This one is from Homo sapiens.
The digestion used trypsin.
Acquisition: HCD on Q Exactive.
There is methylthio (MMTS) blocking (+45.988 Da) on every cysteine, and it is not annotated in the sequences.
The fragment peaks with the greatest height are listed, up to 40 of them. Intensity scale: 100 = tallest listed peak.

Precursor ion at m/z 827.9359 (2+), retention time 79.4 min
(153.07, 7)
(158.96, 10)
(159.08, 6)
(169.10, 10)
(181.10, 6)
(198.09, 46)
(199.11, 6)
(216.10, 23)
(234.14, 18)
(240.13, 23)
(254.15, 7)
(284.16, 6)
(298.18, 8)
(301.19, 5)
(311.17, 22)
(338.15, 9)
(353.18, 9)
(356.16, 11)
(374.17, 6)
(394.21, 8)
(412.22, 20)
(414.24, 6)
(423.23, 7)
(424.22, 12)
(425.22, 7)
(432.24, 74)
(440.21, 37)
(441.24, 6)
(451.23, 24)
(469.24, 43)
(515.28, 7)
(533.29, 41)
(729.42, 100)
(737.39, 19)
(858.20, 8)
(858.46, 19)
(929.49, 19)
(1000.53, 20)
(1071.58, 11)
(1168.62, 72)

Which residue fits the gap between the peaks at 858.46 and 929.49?
For a gap of 71.03, the match is alanine (A), with residue mass 71.04.

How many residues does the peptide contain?
Length: 18 residues.

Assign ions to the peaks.
234.14 [y2 +SK] | 432.24 [y4 +PT] | 533.29 [y5 +T] | 729.42 [y7 +PV] | 858.46 [y8 +E] | 929.49 [y9 +A] | 1000.53 [y10 +A] | 1071.58 [y11 +A] | 1168.62 [y12 +P] | 216.10 [b3 +GSA] | 414.24 [y4-H2O] | 515.28 [y5-H2O] | 198.09 [b3-H2O] | 311.17 [b4-H2O] | 469.24 [b6-H2O] | 159.08 [internal SA] | 169.10 [internal PA] | 181.10 [internal TP-H2O] | 199.11 [internal TP] | 240.13 [internal PAA] | 298.18 [internal PVT] | 440.21 [internal PAAAE]

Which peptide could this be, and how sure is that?
GSALGTPAAAEPVTPTSK
Certainty: 99%
Other candidates: none in contention

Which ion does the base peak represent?
m/z 729.42 is assigned as y7, that is, the last 7 residues (PVTPTSK), charge 1+.